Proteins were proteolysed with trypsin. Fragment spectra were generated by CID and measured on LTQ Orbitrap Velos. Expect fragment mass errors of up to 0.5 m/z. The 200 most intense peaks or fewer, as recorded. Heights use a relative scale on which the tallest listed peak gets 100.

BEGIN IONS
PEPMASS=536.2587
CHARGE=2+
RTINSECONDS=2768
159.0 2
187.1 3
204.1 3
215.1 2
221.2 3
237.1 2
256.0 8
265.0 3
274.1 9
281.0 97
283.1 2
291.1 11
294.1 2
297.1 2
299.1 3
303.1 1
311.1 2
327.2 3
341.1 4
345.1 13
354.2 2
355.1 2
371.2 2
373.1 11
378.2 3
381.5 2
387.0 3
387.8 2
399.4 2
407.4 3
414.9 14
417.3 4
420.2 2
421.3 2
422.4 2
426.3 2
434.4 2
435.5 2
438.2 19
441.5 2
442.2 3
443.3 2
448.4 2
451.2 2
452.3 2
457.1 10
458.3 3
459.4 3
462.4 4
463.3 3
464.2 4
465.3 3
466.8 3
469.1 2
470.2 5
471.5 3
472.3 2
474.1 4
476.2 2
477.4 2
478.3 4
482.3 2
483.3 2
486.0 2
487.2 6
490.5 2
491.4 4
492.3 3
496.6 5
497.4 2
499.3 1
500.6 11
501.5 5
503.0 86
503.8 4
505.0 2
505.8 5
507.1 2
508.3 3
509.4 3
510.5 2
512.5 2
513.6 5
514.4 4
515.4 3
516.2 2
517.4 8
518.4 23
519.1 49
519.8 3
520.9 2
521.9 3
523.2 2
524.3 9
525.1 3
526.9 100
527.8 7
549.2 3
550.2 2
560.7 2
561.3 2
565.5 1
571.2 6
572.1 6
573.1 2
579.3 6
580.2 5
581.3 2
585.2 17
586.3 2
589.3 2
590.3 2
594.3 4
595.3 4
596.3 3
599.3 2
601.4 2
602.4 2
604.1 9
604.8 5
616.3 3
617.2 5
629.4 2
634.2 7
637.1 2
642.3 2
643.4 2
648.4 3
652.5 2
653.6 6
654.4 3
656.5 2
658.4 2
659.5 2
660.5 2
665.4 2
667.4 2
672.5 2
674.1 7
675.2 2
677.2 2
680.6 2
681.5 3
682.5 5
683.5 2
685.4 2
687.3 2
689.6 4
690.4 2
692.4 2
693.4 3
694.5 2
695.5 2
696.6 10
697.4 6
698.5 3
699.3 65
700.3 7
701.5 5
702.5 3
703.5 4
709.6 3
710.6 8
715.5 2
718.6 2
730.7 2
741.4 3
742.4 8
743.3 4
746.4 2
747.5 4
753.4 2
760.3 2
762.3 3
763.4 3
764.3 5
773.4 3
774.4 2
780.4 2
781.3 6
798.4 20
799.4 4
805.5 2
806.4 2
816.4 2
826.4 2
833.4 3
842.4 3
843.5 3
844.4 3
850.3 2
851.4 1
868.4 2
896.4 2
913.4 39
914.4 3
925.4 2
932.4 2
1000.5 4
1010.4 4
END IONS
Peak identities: 204.1: y2; 291.1: y3; 438.2: y4; 585.2: y5; 699.3: y6; 798.4: y7; 913.4: y8; 457.1: y8^2; 1000.5: y9; 500.6: y9^2; 274.1: b3; 373.1: b4; 487.2: b5; 634.2: b6; 781.3: b7; 868.4: b8; 420.2: y4-H2O; 780.4: y7-H2O; 256.0: b3-H2O; 617.2: b6-NH3; 764.3: b7-NH3; 345.1: a4; 526.9: prec-H2O^2; 586.3: y5+i; 700.3: y6+i; 799.4: y7+i; 914.4: y8+i
Shortlist:
  ASDVNFFSGK (99%)
Backbone bonds with an ion: 8 of 9
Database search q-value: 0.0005
Order taken from the database: G9-K10